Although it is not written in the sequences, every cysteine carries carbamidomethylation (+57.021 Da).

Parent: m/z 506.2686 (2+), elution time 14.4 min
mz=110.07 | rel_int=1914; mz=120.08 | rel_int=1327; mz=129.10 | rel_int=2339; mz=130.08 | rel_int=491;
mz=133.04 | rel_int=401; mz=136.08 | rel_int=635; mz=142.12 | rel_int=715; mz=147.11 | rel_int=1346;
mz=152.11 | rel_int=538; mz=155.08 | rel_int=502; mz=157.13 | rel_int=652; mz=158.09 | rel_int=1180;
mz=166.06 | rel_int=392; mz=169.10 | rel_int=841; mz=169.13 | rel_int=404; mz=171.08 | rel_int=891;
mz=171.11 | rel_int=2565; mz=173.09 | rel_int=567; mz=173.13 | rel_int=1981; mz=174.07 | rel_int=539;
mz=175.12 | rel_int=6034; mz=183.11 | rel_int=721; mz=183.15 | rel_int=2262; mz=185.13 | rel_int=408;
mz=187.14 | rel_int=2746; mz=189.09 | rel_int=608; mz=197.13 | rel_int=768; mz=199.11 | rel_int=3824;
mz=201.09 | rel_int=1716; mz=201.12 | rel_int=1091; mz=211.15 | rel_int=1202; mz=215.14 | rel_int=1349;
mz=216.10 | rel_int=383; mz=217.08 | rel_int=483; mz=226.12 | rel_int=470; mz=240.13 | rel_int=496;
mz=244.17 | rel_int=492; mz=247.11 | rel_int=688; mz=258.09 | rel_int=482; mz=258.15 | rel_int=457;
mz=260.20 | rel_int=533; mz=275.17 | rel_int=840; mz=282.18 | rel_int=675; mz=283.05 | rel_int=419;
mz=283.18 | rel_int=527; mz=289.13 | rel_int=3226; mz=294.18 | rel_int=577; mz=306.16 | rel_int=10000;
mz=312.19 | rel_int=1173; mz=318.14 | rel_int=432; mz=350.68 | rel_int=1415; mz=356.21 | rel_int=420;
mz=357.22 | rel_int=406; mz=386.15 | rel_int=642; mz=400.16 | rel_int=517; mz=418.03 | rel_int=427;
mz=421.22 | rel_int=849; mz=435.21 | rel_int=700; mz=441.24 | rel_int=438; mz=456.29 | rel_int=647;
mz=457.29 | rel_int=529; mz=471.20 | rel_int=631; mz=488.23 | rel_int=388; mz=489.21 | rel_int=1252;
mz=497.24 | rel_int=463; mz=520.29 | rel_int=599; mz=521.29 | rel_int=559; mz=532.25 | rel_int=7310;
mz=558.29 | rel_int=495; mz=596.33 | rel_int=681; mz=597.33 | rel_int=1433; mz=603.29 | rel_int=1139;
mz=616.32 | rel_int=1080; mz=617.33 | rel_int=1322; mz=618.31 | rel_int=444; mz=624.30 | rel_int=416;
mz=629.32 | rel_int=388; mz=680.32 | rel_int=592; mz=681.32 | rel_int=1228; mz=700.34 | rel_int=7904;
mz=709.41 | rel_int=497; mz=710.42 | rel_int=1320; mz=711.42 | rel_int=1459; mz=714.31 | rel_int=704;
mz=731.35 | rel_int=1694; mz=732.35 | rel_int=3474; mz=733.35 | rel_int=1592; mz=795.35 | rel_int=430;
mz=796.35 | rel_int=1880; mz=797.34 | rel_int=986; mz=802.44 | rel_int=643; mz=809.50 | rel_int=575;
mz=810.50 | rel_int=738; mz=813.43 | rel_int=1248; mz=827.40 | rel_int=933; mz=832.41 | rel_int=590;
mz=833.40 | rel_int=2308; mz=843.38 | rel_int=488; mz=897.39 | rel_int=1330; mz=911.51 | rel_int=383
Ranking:
* TPLPAPCQK | near certain
Modifications: only the fixed ones | Elemental formula: C44H74N12O13S | Precursor error: +0.7 ppm | Matched intensity: 28% | Backbone bonds with an ion: 7 of 8 | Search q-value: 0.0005 | Source protein: Involucrin (IVL, A0ABI0P6Q9) | Organism: Bos taurus | Measured neutral mass: 1010.523 Da | Peptide ends: one end was not made by the enzyme | Residues the ladder does not order: T1-P2
Matched peaks: 129.10 -> y1-H2O, 130.08 -> y1-NH3, 133.04 -> immonium C(cam), 147.11 -> y1, 171.11 -> a2, 199.11 -> b2, 258.15 -> y2-NH3, 275.17 -> y2, 282.18 -> LPA internal, 294.18 -> b3-H2O, 312.19 -> b3, 350.68 -> y6²⁺, 386.15 -> PCQ internal, 435.21 -> y3, 532.25 -> y4, 603.29 -> y5, 700.34 -> y6, 813.43 -> y7

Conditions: The sample was prepared from Bos taurus. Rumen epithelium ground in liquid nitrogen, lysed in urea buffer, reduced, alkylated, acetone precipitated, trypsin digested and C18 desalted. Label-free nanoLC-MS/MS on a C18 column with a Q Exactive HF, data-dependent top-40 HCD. Experimental condition: strain: Holstein; material: rumen epithelium. The proteins were cleaved with trypsin. Data were collected with HCD fragmentation on Q Exactive HF.